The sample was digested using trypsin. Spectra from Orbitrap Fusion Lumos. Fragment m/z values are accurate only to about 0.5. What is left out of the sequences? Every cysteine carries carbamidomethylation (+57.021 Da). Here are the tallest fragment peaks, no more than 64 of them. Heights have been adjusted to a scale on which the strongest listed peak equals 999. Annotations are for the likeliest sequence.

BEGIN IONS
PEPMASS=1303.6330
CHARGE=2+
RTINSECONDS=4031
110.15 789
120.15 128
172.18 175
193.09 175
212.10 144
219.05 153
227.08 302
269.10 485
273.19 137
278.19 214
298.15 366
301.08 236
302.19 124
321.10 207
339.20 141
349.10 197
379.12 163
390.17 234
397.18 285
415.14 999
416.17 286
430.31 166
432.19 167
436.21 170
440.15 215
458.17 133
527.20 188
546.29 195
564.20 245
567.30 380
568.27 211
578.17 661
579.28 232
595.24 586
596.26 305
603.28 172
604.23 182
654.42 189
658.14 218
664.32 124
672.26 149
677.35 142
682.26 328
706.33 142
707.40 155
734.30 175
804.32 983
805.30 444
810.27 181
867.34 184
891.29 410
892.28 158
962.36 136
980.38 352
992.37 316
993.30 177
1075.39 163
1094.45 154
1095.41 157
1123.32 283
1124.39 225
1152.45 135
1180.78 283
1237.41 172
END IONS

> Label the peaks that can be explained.
278.19: y2, 415.14: y3, 578.17: y4, 804.32: y6, 891.29: y7, 992.37: y8, 1123.32: y9, 1180.78: y21²⁺, 458.17: b5, 595.24: b6, 682.26: b7, 810.27: b8, 867.34: b9, 980.38: b10, 1094.45: b11, 604.23: b12²⁺, 397.18: y3-H2O, 440.15: b5-H2O, 664.32: b7-H2O, 962.36: b10-H2O, 219.05: a2, 110.15: immonium H, 416.17: y3 iso1, 579.28: y4 iso1, 596.26: b6 iso1, 805.30: y6 iso1, 892.28: y7 iso1, 993.30: y8 iso1, 1124.39: y9 iso1

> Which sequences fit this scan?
{"FVGPGHSQGINLYLMTSPEYHMK": 0.99}

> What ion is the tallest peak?
Peak m/z 415.14 -> y3: the last 3 residues (HMK), charge 1+.

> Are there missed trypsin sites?
It has none.